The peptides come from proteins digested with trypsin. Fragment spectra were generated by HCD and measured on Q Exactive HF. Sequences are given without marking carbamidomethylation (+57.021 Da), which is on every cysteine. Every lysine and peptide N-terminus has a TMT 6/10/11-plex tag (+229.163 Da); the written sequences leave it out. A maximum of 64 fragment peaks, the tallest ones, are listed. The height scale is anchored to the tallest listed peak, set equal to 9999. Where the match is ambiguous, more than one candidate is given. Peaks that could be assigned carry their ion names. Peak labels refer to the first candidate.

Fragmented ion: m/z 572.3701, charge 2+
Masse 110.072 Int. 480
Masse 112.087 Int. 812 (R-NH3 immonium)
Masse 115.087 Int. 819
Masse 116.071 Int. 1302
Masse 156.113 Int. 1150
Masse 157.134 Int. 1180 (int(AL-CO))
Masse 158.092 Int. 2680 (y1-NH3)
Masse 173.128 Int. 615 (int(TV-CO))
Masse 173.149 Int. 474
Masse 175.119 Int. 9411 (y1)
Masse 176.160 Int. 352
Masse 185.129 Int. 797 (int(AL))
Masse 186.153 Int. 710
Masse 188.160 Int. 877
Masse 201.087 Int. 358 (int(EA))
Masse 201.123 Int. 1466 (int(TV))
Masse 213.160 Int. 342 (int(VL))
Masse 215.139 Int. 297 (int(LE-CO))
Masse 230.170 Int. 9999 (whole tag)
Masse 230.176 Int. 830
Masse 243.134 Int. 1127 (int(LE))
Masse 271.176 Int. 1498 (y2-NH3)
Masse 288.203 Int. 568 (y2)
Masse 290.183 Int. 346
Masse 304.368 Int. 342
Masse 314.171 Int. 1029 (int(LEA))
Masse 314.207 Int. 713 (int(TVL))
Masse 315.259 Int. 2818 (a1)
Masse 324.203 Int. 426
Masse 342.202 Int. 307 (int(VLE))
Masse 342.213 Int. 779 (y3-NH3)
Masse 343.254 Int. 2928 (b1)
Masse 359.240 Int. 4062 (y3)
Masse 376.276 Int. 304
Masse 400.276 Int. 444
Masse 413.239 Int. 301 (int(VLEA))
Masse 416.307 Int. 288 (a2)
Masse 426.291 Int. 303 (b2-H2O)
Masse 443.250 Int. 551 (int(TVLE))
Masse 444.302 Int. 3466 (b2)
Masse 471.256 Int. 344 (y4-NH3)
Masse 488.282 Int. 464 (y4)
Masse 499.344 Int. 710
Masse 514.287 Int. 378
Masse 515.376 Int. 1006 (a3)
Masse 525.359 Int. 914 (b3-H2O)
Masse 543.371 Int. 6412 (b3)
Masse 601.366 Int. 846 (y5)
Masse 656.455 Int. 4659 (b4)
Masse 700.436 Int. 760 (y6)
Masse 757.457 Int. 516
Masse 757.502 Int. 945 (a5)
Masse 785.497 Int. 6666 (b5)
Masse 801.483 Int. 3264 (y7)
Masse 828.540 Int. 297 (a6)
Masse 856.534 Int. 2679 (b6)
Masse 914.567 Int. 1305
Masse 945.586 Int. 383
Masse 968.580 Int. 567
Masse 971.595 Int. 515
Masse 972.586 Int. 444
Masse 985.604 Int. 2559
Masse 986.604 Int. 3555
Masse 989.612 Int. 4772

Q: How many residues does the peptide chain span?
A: Residue count: 8.

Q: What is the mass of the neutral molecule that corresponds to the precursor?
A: In daltons, 1142.726, from (m/z − 1.00728) × 2.

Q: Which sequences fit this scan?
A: ITVLEALR
Confidence: secure

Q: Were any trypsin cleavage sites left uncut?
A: None were missed.

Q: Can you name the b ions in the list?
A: b1, b2, b3, b4, b5 and b6.

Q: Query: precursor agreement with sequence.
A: Calculation gives m/z 572.3686, hence an error of +2.7 ppm.